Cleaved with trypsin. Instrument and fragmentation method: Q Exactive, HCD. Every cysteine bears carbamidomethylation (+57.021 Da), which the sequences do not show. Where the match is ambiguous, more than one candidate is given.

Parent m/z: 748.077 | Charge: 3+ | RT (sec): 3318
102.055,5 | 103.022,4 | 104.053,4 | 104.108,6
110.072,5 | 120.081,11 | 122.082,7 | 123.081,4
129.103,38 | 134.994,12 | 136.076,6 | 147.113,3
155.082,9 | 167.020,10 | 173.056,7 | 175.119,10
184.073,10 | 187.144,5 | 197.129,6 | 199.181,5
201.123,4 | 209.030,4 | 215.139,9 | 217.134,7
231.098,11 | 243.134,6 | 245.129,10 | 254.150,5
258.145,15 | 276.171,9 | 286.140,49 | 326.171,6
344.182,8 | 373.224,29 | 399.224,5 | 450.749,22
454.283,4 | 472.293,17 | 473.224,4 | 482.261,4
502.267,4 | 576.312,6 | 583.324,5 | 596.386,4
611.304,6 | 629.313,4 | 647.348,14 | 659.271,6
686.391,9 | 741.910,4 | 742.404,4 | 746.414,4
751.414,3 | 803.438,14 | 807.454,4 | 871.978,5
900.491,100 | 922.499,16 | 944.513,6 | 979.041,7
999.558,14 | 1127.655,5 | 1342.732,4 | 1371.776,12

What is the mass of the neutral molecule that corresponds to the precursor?
The calculation (m/z − 1.00728) × 3 returns 2241.209 Da.

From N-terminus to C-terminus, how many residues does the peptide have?
Number of residues: 21.

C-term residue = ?
Arginine (R).

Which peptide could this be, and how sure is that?
DGLLTEIEPFKVPGVANTVSR - 99%

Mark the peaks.
102.055 is imm E | 120.081 is imm F | 155.082 is int(PG) | 173.056 is b2 | 175.119 is y1 | 187.144 is int(LT-CO) | 197.129 is int(VP) | 201.123 is int(TV) | 215.139 is int(LT) | 217.134 is int(PF-CO) | 231.098 is int(TE) | 243.134 is int(EI) | 245.129 is int(PF) | 254.150 is int(VPG) | 258.145 is a3 | 276.171 is int(FK) | 286.140 is b3 | 326.171 is int(LTE-H2O) | 344.182 is int(LTE) | 373.224 is int(PFK) | 399.224 is b4 | 450.749 is y9++ | 472.293 is int(PFKV) | 473.224 is int(TEIE) | 482.261 is b5-H2O | 502.267 is int(EPFK) | 576.312 is y5 | 611.304 is b6-H2O | 629.313 is b6 | 647.348 is y6 | 686.391 is y13++ | 741.910 is y14-H2O++ | 742.404 is b7 | 746.414 is y7 | 803.438 is y8 | 807.454 is y15++ | 871.978 is y16++ | 900.491 is y9 | 922.499 is y17++ | 979.041 is y18++ | 999.558 is y10 | 1127.655 is y11 | 1342.732 is b12 | 1371.776 is y13

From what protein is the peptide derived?
acetyl-CoA C-acyltransferase (BOX15_Mlig020026g3, A0A267DFU4), residues 260 to 280; number of other genes with the same peptide: 4.

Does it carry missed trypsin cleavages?
1; cleavage was missed after K11.

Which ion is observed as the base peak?
Ion y9 is the peak at m/z 900.491: the last 9 residues (PGVANTVSR), charge 1+.